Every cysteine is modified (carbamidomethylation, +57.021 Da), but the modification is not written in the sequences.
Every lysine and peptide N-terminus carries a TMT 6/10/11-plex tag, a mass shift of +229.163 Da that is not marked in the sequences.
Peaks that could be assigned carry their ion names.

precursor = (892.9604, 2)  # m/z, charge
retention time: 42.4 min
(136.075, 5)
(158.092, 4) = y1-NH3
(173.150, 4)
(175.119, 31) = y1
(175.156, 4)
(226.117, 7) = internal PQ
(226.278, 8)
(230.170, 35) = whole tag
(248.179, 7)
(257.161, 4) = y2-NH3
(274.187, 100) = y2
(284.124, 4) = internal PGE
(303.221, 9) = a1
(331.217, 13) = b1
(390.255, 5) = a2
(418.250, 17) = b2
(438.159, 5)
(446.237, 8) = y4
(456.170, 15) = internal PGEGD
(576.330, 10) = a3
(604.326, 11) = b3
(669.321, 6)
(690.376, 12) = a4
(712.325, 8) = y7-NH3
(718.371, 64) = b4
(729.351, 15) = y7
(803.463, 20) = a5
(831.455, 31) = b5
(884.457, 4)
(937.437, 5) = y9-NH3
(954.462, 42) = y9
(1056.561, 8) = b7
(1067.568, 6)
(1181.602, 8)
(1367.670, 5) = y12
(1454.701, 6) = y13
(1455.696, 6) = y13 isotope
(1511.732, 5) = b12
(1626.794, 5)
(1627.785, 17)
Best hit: TSWNIPQPGEGDVR
ID confidence: almost certain, 99%
Mods: only the fixed ones | Chemical formula: C75[13C]4H122N21[15N]O25 | Calculated mass: 1783.9056 Da | Cleavages seen: 9 of 13 | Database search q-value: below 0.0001 | Organism: Homo sapiens | Residues the ladder does not order: P6-Q7, P8-E10, G11-D12

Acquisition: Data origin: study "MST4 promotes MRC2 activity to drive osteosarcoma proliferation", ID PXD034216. The sample was sourced from Homo sapiens. Peptides were produced with trypsin as the protease. Acquisition details: instrument Orbitrap Fusion, fragmentation HCD.